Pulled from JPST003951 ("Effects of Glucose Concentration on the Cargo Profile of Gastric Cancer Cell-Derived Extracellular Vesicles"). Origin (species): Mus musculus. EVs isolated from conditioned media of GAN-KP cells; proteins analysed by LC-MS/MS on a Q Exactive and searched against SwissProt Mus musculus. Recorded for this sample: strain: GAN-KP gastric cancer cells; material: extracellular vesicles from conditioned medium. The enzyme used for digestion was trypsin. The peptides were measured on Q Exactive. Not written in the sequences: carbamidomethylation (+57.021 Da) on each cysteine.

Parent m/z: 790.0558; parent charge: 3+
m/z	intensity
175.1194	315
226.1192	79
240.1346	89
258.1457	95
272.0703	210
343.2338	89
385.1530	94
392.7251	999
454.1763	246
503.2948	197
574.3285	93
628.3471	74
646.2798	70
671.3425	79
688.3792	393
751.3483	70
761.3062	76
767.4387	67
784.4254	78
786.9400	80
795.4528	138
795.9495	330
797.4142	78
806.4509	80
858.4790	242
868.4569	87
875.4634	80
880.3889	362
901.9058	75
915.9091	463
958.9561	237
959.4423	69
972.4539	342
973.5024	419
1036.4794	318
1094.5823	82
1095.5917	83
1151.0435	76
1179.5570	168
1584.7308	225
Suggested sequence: (pyro)-QCLSFCPAGVPIRDPNIRER
Match probability: 0.90
Lower-ranked matches: nothing close
Chemical formula: C101H162N32O30S2 | Theoretical neutral mass: 2367.1576 Da | Precursor error: -5.1 ppm | Share of listed intensity explained: 33% | Protein: Lymphocyte antigen 6C1 (Ly6c1, P0CW02)
Assigned peaks: 175.1194 = y1, 226.1192 = internal PAG, 272.0703 = b2, 385.1530 = b3, 392.7251 = y6++, 454.1763 = b4-H2O, 786.9400 = y14-NH3++, 795.4528 = y14++, 875.4634 = y15++, 1584.7308 = b14